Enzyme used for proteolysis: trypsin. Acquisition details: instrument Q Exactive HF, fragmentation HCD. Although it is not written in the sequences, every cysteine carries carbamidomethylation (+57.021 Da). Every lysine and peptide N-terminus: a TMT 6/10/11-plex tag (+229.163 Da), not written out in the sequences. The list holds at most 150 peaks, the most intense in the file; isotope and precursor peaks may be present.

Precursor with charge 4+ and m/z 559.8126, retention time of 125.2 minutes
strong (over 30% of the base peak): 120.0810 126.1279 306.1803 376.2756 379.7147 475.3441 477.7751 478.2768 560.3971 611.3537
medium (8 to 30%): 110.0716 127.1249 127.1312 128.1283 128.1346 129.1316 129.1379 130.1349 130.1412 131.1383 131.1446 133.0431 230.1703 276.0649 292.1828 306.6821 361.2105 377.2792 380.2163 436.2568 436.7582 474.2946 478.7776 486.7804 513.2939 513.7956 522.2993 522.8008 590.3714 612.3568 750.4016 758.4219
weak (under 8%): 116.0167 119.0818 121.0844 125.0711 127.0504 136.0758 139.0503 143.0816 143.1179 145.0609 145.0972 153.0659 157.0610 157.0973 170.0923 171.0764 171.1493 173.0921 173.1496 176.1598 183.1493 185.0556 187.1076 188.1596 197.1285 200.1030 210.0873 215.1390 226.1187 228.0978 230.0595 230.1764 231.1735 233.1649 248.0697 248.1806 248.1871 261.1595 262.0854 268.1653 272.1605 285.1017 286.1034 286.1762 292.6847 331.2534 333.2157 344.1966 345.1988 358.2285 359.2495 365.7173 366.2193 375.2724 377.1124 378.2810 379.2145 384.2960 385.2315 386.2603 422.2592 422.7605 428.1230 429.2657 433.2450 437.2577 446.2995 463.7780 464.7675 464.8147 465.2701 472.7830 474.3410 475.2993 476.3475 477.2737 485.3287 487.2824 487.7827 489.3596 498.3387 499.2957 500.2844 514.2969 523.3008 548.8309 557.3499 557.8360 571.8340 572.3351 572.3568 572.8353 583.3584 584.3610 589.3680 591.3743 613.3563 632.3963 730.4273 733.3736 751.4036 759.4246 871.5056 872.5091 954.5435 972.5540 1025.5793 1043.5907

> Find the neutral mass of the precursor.
Neutral mass: 2235.221 Da; formula: (m/z − 1.00728) × 4.

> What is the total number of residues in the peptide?
Its length is 16 residues.

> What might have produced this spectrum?
MLHFLTAVVGSTCDVK
Posterior probability: 99%

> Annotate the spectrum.
110.0716 (Imm-H), 120.0810 (Imm-F), 121.0844 (Imm-F M+1), 126.1279 (reporter ion), 127.0504 (internal GS-H2O), 127.1249 (reporter ion), 127.1312 (reporter ion), 128.1283 (reporter ion), 128.1346 (reporter ion), 129.1316 (reporter ion), 129.1379 (reporter ion), 130.1349 (reporter ion), 130.1412 (reporter ion), 131.1383 (reporter ion), 131.1446 (reporter ion), 133.0431 (Imm-C(cam)), 145.0609 (internal GS), 145.0972 (internal TA-CO), 157.0973 (internal VG), 173.0921 (internal TA), 197.1285 (internal LT-H2O), 215.1390 (internal LT), 230.1703 (tag ion), 231.1735 (tag ion M+1), 233.1649 (internal FL-CO), 248.0697 (internal CD-CO), 261.1595 (internal FL), 262.0854 (internal TC), 268.1653 (internal LTA-H2O), 272.1605 (internal TAV), 276.0649 (internal CD), 286.1762 (internal LTA), 306.1803 (b3 2+), 306.6821 (b3 2+ M+1), 333.2157 (a1), 359.2495 (y1-NH3), 361.2105 (b1), 376.2756 (y1), 377.1124 (internal TCD), 377.2792 (y1 M+1), 378.2810 (y1 M+2), 379.7147 (b4 2+), 380.2163 (b4 2+ M+1), 433.2450 (internal FLTA), 436.2568 (b5 2+), 436.7582 (b5 2+ M+1), 437.2577 (b5 2+ M+2), 446.2995 (a2), 474.2946 (b2), 475.2993 (b2 M+1), 475.3441 (y2), 476.3475 (y2 M+1), 477.7751 (b6-H2O 2+), 478.2768 (b6-H2O 2+ M+1), 478.7776 (b6-H2O 2+ M+2), 486.7804 (b6 2+), 487.2824 (b6 2+ M+1), 487.7827 (b6 2+ M+2), 513.2939 (b7-H2O 2+), 513.7956 (b7-H2O 2+ M+1), 514.2969 (b7-H2O 2+ M+2), 522.2993 (b7 2+), 522.8008 (b7 2+ M+1), 523.3008 (b7 2+ M+2), 571.8340 (b8 2+), 572.3351 (b8 2+ M+1), 572.3568 (y3-H2O), 572.8353 (b8 2+ M+2), 583.3584 (a3), 584.3610 (a3 M+1), 590.3714 (y3), 591.3743 (y3 M+1), 611.3537 (b3), 612.3568 (b3 M+1), 613.3563 (b3 M+2), 730.4273 (a4), 733.3736 (y4-NH3), 750.4016 (y4), 751.4036 (y4 M+1), 758.4219 (b4), 759.4246 (b4 M+1), 871.5056 (b5), 872.5091 (b5 M+1), 954.5435 (b6-H2O), 972.5540 (b6), 1025.5793 (b7-H2O), 1043.5907 (b7)

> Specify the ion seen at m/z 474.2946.
The identity of the m/z 474.2946 peak is b2: the first 2 residues (ML), charge 1+.

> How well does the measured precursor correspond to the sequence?
Since the calculated m/z is 559.8113, the error works out to +2.3 ppm.

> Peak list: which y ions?
y1, y2, y3 and y4.

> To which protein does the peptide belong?
Ataxin-2-like protein (ATXN2L, Q8WWM7), residues 123 to 138.